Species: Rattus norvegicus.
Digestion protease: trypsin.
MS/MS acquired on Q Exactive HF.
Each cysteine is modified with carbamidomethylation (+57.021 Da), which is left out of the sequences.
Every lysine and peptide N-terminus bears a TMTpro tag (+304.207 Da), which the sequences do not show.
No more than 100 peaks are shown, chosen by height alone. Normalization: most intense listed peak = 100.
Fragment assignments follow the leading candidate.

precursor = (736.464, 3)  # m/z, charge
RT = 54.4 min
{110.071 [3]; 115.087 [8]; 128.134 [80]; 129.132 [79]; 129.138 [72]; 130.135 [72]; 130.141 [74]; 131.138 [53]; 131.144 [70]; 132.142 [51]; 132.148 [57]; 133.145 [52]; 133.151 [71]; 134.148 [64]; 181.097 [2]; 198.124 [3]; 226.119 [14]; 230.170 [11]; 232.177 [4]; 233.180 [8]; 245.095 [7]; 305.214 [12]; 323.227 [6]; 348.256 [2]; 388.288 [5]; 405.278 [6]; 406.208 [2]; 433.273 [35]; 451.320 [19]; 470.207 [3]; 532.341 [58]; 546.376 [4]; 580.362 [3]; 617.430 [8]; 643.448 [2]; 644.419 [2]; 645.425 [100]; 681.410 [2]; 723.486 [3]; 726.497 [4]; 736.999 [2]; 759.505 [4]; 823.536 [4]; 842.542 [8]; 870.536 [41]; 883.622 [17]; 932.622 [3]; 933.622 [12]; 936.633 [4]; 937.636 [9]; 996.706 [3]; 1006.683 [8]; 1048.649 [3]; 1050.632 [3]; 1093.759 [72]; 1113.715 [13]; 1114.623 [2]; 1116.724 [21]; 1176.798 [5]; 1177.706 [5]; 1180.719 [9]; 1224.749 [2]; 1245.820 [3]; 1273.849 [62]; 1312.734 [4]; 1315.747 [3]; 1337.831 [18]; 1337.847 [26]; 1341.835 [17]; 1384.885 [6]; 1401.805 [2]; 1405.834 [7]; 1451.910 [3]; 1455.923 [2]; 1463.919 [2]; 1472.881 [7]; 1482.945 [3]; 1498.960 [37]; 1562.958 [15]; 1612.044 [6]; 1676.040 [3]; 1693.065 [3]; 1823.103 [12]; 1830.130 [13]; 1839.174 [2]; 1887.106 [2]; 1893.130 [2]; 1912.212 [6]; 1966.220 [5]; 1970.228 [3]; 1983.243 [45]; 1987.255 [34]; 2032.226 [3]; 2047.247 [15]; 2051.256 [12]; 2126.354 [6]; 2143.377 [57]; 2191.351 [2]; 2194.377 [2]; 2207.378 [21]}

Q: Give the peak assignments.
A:
mz,ion
451.320,y1
883.622,y2
996.706,y3
1093.759,y4
1337.847,y6
1562.958,y8
1676.040,y9
433.273,b1
532.341,b2
645.425,b3
870.536,b5
1114.623,b7
1176.798,y5-CH4SO
1273.849,y6-CH4SO
1498.960,y8-CH4SO
1612.044,y9-CH4SO
1050.632,b7-CH4SO
1693.065,b10-CH4SO
405.278,a1
617.430,a3
842.542,a5
2207.378,precursor
470.207,internal PQPM(ox)
643.448,internal PIK
305.214,intact tag
128.134,reporter
129.132,reporter
129.138,reporter
130.135,reporter
130.141,reporter
131.138,reporter
131.144,reporter
132.142,reporter
132.148,reporter
133.145,reporter
133.151,reporter
134.148,reporter

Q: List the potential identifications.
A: QVLPQPM(ox)PIKK, probability 99%

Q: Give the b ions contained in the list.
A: b1, b2, b3, b5 and b7.

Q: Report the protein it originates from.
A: Rabphilin-3A (Rph3a, P47709), residues 161 to 171.

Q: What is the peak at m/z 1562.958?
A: Peak at m/z 1562.958, assigned y8: the last 8 residues (PQPMPIKK), charge 1+.